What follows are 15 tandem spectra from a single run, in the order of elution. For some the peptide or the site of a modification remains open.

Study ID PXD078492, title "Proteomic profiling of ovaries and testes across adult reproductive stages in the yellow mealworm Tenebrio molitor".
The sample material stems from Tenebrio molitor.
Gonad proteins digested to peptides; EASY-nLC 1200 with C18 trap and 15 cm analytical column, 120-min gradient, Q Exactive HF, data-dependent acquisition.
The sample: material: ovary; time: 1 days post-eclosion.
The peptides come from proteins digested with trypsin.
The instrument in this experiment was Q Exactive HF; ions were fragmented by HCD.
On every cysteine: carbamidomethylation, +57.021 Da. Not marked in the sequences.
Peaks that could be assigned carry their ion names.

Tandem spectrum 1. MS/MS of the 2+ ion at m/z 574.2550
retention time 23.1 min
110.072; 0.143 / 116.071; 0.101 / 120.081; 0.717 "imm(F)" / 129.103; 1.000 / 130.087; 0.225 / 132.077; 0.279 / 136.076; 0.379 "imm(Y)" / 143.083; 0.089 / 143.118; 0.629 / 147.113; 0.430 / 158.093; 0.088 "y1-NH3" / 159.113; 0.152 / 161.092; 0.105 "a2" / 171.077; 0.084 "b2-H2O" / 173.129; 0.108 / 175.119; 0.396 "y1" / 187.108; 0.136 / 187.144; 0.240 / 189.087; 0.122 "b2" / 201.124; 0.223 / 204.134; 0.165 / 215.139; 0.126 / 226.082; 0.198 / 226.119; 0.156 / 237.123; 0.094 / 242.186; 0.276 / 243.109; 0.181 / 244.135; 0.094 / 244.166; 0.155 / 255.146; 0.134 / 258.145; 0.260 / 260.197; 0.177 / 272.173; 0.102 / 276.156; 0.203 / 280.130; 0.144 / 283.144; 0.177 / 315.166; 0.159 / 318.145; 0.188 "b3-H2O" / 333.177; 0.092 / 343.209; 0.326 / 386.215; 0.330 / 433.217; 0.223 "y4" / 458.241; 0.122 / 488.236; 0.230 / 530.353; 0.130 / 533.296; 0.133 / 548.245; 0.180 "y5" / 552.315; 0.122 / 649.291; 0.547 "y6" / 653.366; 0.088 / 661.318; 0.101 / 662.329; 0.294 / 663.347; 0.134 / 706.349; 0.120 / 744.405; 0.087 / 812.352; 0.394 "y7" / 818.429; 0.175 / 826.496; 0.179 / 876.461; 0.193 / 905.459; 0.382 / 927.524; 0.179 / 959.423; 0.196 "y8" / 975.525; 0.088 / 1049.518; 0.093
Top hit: STFYTDSNGR (0.98)
Calculated monoisotopic mass: 1146.4942 Da

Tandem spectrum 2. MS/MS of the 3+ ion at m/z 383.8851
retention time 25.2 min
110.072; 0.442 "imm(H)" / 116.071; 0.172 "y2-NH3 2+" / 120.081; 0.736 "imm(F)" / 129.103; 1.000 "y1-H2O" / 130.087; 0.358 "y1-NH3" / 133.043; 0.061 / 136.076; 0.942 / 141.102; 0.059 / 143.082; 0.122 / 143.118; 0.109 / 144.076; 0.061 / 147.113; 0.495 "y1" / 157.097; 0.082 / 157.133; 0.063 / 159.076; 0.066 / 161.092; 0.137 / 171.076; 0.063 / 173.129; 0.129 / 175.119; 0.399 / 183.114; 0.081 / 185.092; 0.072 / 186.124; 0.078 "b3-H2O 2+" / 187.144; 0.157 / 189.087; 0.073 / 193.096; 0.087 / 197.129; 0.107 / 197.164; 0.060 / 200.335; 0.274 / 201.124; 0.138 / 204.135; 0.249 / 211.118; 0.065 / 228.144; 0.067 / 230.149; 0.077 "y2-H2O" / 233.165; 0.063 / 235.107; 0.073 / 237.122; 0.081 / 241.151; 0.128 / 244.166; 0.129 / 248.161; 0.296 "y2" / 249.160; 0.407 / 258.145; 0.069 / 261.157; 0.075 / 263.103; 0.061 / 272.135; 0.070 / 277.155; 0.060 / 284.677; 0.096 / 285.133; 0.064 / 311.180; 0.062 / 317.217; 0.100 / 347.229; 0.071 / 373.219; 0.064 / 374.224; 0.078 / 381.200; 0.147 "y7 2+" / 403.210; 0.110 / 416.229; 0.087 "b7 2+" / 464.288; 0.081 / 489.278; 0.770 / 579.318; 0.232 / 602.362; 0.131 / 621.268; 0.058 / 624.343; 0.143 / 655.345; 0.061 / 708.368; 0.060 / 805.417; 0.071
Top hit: KLFHGTFATK (0.99)
Calculated monoisotopic mass: 1148.6342 Da | Protein: Probable enoyl-CoA hydratase, mitochondrial (GEV33_011823, A0A8J6HAW5)

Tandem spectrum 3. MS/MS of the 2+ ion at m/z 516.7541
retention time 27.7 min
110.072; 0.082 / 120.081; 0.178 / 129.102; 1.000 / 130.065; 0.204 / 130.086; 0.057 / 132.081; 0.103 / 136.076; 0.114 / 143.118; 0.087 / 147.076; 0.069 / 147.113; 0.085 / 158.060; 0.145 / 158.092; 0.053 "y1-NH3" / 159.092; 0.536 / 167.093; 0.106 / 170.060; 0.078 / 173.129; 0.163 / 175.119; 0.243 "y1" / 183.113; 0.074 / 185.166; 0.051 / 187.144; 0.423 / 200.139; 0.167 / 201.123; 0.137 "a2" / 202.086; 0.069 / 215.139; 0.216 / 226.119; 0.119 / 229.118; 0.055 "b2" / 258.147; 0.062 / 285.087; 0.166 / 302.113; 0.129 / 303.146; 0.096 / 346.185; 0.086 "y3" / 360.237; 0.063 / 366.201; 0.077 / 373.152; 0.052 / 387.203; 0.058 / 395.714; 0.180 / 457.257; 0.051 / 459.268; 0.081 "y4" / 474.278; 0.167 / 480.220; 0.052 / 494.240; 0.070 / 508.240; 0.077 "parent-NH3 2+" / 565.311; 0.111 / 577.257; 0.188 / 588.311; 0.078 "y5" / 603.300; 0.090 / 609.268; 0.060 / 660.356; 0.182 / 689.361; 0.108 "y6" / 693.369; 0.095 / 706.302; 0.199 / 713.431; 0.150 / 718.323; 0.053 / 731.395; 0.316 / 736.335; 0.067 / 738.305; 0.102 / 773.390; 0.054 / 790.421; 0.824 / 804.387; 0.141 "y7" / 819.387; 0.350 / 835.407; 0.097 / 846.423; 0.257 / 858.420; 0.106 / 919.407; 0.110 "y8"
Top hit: LDDTELNGR (0.90)
Calculated monoisotopic mass: 1031.4884 Da | Protein: RRM domain-containing protein (GEV33_002111, A0A8J6HTY3)

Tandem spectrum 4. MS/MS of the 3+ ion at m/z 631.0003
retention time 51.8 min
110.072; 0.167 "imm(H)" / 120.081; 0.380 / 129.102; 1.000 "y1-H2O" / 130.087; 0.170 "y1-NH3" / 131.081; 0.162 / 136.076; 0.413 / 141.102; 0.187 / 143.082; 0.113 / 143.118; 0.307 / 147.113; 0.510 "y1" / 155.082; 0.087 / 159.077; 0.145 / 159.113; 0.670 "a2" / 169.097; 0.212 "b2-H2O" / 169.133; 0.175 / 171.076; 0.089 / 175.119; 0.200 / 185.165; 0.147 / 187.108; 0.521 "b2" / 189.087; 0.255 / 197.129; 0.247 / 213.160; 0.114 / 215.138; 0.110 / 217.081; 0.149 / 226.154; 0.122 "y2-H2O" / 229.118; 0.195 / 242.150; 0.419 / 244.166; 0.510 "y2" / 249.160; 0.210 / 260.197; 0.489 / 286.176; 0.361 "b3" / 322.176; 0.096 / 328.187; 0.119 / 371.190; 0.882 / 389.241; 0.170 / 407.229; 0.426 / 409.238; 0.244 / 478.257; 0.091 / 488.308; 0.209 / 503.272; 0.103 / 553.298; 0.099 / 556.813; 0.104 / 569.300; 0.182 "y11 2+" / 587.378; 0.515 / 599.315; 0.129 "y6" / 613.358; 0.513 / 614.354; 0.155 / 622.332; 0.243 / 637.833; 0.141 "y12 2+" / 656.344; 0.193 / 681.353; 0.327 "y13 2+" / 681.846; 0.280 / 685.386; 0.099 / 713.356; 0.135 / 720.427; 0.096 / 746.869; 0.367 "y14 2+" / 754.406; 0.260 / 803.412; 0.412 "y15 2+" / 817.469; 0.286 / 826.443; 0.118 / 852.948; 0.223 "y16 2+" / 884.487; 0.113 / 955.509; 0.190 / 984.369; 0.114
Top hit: SVVLMSHLGRPDGSPNPK (0.99)
Calculated monoisotopic mass: 1889.9782 Da | Protein: Phosphoglycerate kinase (GEV33_006554, A0A8J6HLK6)

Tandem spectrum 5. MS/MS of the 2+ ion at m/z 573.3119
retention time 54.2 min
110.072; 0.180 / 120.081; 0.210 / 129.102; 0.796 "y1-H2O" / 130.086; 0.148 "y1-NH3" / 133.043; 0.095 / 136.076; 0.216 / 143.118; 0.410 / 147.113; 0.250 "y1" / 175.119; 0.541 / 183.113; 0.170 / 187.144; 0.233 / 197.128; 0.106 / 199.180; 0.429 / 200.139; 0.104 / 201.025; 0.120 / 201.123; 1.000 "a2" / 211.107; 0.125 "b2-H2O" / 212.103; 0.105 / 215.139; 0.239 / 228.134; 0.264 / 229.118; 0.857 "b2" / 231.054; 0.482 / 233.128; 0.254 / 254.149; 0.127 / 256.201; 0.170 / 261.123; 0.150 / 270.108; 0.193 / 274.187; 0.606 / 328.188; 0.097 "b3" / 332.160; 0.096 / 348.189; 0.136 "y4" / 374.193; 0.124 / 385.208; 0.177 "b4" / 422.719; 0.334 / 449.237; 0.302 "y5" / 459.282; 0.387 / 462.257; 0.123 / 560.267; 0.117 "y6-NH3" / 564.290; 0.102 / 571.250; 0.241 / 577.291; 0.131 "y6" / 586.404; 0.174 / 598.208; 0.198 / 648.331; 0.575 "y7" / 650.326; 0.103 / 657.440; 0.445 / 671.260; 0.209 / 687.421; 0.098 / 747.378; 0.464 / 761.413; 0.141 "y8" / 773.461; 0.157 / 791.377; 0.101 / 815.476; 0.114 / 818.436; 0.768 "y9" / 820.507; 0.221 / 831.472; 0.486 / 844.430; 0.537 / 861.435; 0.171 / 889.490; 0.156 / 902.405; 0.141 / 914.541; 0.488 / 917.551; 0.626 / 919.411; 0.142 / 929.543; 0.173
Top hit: DLVGIAQTGSGK (0.99)
Calculated monoisotopic mass: 1144.6088 Da

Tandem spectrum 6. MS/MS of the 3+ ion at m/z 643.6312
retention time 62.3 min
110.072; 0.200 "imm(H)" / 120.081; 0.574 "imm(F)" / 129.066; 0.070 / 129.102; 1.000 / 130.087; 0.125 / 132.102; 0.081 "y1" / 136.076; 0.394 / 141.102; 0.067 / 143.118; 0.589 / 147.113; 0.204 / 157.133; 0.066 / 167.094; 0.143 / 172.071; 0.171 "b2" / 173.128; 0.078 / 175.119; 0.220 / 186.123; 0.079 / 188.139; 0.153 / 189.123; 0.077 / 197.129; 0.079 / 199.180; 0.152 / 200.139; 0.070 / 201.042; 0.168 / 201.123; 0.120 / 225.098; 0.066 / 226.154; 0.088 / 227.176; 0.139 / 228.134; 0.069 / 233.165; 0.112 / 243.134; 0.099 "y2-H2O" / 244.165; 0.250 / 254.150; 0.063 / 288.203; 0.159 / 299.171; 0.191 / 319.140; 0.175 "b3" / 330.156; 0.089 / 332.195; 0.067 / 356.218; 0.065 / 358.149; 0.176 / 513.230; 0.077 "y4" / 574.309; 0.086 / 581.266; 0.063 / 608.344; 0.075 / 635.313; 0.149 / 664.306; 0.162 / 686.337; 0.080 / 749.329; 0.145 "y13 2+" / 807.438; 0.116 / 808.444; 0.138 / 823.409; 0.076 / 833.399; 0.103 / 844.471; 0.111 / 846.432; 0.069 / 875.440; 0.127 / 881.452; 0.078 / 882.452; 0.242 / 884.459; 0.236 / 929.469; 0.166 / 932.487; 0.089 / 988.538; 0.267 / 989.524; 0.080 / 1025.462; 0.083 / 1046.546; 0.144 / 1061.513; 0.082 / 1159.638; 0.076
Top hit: NGFISHDEFSGPKHDEL (0.90)
Calculated monoisotopic mass: 1927.8701 Da | Protein: peptidylprolyl isomerase (GEV33_013097, A0A8J6L2Y3)

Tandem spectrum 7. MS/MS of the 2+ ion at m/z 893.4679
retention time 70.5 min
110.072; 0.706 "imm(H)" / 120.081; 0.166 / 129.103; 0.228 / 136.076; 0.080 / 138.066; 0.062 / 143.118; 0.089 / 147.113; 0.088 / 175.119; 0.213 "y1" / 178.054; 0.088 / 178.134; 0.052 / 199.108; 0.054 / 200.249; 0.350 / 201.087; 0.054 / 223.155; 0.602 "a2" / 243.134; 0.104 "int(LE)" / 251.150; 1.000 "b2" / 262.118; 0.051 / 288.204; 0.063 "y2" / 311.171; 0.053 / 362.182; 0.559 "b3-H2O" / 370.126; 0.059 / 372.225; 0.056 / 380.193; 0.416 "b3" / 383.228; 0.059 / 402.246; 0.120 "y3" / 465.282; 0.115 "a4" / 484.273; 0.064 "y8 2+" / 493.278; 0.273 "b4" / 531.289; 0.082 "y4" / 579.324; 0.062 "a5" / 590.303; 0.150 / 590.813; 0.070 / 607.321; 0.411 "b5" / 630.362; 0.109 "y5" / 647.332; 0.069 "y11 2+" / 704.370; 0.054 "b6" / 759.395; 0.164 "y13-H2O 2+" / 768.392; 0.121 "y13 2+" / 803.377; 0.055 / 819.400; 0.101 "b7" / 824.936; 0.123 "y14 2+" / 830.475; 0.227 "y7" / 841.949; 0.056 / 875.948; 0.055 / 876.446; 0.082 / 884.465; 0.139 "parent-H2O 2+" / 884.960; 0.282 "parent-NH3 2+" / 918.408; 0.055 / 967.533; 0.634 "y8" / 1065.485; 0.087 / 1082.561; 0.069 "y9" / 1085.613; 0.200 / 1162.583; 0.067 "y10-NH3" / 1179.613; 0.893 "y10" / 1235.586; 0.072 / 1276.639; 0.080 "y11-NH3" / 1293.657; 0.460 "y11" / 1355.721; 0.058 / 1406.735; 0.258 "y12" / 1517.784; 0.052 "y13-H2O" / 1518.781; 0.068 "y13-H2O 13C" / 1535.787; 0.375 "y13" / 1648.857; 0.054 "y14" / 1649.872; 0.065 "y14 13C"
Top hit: HLEINPDHSIVENLR (0.99)
Calculated monoisotopic mass: 1784.9169 Da

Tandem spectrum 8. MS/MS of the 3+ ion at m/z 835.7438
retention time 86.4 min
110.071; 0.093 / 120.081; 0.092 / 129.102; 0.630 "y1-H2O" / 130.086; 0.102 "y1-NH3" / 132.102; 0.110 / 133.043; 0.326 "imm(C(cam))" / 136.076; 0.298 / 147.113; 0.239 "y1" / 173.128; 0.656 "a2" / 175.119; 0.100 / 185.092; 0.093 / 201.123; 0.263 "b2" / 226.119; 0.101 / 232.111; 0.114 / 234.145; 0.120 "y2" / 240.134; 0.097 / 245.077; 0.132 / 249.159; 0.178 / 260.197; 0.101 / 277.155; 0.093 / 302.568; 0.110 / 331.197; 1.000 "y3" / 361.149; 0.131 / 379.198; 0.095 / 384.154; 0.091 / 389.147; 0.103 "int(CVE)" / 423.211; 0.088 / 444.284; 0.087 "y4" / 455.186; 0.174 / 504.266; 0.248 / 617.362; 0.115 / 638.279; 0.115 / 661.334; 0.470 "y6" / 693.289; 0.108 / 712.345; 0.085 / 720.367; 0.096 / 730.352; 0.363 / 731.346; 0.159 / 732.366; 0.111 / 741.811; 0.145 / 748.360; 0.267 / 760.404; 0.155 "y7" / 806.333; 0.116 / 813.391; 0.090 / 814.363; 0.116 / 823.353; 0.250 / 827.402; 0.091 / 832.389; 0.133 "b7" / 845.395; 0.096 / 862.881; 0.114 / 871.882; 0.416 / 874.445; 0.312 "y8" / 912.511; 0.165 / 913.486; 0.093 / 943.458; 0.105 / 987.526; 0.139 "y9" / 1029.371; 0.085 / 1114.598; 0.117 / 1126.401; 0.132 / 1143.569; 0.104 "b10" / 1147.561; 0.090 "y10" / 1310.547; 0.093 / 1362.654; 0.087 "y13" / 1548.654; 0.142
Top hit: TVCVEKDPTLGGTCLNVGCIPSK (0.99)
Calculated monoisotopic mass: 2504.2073 Da | Protein: Dihydrolipoyl dehydrogenase (GEV33_007518, A0A8J6LIR6)

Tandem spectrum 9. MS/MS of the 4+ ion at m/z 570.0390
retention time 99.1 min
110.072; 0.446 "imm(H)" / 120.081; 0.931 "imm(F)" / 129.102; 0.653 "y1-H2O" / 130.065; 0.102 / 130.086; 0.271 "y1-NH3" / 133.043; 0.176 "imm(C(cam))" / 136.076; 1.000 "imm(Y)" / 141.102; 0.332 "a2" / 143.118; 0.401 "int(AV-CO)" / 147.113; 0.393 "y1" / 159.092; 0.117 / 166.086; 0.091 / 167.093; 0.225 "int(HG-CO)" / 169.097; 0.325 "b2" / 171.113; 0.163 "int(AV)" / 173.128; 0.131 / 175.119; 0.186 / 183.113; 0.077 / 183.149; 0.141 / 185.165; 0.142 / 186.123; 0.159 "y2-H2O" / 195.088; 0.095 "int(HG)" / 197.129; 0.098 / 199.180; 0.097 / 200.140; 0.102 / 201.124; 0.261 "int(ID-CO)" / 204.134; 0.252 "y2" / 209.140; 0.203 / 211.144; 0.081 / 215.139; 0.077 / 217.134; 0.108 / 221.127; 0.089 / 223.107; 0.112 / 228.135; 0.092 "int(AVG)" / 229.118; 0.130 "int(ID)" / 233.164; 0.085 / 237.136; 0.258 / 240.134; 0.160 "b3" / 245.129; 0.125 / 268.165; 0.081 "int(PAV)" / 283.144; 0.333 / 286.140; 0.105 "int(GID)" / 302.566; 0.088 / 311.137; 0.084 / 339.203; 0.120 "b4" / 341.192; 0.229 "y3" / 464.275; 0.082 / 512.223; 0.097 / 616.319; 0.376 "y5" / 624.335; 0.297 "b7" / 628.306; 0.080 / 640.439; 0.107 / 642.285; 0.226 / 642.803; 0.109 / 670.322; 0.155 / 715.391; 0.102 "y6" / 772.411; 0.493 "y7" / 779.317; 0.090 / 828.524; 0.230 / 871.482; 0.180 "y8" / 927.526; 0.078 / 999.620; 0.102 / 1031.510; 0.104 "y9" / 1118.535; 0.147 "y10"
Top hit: APAVGIDLGTTYSCVGVFQHGK (0.99)
Calculated monoisotopic mass: 2276.1260 Da | Protein: Heat shock 70 kDa protein cognate 4 (GEV33_012327, A0A8J6H9Z3)

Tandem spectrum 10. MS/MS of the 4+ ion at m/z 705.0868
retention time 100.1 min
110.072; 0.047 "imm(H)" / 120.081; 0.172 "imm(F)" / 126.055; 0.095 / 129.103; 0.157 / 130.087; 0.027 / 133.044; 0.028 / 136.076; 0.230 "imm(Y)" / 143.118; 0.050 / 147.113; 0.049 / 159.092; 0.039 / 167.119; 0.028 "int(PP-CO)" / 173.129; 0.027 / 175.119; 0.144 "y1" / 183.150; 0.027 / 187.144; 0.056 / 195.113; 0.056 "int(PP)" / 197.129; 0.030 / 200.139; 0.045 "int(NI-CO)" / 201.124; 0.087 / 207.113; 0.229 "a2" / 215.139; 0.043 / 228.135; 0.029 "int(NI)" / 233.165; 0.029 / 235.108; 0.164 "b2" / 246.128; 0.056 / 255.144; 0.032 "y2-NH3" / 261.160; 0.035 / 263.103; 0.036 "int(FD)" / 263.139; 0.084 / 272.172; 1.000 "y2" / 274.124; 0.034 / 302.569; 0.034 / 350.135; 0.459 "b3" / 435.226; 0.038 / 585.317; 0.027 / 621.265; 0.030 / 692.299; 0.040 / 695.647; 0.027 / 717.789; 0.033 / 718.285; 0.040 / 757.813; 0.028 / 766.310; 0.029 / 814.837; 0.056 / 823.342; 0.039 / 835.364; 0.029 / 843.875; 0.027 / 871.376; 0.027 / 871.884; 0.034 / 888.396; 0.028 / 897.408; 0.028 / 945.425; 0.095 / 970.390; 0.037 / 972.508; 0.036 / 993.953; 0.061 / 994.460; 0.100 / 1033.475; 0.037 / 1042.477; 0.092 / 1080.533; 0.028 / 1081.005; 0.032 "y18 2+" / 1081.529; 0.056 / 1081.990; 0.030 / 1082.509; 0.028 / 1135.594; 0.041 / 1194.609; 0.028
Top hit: SFDIPPPPMEADHSYYENIVKDPR (0.50)

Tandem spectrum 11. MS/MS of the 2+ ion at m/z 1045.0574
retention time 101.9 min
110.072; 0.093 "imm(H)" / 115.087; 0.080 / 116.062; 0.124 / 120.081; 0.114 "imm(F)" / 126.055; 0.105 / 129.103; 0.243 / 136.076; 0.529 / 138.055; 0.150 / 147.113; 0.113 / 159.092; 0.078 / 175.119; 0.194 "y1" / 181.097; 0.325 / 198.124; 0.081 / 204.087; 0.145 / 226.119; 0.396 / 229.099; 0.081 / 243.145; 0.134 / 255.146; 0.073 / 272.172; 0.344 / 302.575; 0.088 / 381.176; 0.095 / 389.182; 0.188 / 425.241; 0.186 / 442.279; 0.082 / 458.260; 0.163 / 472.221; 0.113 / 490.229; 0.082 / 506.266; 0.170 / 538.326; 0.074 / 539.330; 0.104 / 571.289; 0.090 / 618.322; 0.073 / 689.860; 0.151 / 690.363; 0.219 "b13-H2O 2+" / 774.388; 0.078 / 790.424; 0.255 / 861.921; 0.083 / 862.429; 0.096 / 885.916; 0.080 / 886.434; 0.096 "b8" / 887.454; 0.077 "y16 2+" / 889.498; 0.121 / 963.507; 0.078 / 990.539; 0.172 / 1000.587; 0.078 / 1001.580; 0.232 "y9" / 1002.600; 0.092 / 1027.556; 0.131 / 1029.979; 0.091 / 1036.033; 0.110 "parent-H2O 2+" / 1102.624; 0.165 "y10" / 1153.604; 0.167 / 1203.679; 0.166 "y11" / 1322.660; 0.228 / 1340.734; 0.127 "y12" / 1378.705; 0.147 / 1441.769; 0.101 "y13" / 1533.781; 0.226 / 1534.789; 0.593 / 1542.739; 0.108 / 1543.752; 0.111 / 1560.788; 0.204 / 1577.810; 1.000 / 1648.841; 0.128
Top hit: TITGFQTHTTPVLLAFGER (0.90)
Calculated monoisotopic mass: 2088.1004 Da | Protein: 26S proteasome non-ATPase regulatory subunit 2 (GEV33_004066, A0A8J6HQ23)

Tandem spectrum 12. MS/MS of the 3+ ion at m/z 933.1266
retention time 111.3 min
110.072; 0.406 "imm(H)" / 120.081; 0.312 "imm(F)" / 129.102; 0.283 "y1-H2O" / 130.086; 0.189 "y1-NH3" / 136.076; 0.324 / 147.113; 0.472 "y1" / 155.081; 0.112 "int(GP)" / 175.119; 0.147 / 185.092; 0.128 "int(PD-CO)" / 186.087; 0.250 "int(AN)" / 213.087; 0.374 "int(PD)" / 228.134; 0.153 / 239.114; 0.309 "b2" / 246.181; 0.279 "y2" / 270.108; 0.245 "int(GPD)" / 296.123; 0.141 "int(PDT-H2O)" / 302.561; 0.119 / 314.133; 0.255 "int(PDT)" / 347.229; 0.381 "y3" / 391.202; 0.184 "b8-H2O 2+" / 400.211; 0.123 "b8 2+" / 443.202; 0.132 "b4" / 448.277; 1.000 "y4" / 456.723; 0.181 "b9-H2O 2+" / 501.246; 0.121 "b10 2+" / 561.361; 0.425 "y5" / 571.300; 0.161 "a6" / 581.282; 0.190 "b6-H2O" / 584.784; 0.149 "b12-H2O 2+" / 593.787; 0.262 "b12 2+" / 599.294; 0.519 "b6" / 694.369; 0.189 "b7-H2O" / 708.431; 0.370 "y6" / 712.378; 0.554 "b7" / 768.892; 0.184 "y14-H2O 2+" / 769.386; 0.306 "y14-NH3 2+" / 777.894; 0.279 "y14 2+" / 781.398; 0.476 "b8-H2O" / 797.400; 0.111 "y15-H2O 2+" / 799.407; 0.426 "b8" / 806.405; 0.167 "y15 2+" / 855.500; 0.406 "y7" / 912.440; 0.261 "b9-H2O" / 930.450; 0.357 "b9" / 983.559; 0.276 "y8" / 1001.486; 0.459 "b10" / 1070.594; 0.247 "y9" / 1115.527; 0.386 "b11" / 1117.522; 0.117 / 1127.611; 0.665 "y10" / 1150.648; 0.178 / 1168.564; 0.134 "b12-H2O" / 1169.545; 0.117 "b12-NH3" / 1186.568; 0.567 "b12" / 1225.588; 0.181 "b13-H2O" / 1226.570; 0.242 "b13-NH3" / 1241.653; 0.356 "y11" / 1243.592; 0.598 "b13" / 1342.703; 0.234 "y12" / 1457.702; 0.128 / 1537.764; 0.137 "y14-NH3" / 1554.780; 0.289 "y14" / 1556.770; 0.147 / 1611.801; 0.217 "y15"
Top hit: HTGFGVLSMANAGPDTNGSQFFITTVK (0.99)
Calculated monoisotopic mass: 2796.3541 Da | Protein: peptidylprolyl isomerase (GEV33_011488, A0A8J6HAP7)

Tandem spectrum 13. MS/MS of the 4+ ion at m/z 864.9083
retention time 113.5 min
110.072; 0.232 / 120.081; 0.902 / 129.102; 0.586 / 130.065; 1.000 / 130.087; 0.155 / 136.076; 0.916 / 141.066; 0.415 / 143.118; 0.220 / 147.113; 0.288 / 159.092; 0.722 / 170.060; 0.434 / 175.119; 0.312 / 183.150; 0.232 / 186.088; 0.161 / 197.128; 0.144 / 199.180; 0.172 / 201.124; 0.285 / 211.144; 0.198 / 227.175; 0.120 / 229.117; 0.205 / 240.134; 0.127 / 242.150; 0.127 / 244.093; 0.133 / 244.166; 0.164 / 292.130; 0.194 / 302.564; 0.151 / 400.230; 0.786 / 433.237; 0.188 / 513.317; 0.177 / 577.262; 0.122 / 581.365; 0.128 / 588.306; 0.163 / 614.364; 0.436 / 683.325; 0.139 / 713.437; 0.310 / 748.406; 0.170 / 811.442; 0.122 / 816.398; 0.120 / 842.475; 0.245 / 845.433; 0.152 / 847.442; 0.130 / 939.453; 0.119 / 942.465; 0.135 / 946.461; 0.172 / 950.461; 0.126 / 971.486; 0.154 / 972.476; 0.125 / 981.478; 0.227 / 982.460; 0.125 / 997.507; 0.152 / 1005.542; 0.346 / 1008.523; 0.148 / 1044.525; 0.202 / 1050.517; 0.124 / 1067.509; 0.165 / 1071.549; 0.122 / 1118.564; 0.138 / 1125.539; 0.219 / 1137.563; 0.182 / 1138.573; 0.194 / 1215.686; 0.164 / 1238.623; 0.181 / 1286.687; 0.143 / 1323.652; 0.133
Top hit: unassigned

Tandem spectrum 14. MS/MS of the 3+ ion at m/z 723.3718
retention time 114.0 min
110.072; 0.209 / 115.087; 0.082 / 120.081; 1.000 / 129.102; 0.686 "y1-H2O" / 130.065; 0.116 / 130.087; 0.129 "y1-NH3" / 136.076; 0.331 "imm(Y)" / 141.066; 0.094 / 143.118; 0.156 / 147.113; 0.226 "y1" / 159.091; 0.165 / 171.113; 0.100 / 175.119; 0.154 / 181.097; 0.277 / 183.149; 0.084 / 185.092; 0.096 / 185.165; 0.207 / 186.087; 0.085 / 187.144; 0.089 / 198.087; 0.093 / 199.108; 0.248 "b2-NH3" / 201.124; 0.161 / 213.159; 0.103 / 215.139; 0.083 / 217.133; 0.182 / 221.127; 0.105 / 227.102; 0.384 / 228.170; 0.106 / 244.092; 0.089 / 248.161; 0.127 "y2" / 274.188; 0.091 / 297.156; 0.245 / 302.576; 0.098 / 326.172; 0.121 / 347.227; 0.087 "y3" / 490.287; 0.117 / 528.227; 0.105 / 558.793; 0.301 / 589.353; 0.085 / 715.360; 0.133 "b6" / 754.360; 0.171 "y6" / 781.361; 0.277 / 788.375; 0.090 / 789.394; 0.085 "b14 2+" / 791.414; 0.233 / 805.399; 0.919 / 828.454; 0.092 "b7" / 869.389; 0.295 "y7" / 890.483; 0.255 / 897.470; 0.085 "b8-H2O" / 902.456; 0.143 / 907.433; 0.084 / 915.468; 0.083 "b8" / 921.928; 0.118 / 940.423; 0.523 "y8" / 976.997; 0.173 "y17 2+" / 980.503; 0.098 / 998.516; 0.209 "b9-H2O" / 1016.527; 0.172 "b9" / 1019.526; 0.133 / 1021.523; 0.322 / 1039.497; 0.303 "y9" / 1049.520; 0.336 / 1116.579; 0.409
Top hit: SKIEQELSTIVADYDEVTK (0.99)
Calculated monoisotopic mass: 2167.0896 Da | Protein: Myosin tail domain-containing protein (GEV33_012127, A0A8J6L999)

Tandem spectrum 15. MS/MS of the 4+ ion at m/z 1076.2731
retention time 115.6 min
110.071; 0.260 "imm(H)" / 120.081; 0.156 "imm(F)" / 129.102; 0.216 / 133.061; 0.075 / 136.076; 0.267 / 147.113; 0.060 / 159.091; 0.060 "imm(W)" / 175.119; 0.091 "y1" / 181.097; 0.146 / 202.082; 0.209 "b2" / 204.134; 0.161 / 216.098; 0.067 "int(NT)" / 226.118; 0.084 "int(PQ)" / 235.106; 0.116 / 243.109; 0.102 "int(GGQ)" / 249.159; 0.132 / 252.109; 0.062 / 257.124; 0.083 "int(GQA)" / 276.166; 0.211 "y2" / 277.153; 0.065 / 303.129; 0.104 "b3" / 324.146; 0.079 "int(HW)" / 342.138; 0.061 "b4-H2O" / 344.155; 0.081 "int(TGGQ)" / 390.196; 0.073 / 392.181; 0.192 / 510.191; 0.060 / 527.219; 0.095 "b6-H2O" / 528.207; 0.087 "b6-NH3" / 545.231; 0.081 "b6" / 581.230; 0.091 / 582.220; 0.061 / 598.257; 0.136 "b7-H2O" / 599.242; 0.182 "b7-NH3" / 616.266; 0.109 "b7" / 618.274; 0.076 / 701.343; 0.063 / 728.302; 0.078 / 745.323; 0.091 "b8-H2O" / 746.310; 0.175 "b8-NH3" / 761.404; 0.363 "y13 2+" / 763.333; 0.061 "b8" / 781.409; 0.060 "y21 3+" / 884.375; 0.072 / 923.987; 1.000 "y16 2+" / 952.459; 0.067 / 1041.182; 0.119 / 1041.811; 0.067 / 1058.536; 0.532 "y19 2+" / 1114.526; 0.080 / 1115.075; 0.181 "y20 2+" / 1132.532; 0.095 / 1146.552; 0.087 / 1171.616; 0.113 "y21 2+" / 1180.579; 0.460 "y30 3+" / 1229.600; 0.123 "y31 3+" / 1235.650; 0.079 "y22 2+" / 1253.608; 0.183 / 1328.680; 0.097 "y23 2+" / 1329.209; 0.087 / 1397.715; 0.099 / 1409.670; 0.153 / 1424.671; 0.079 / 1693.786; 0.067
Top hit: SNTGGQAFPQCVFDHWQILPGDPLDTSTRPFTVVQETR (0.90)
Calculated monoisotopic mass: 4301.0600 Da | Protein: Tr-type G domain-containing protein (GEV33_005008, A0A8J6HP27)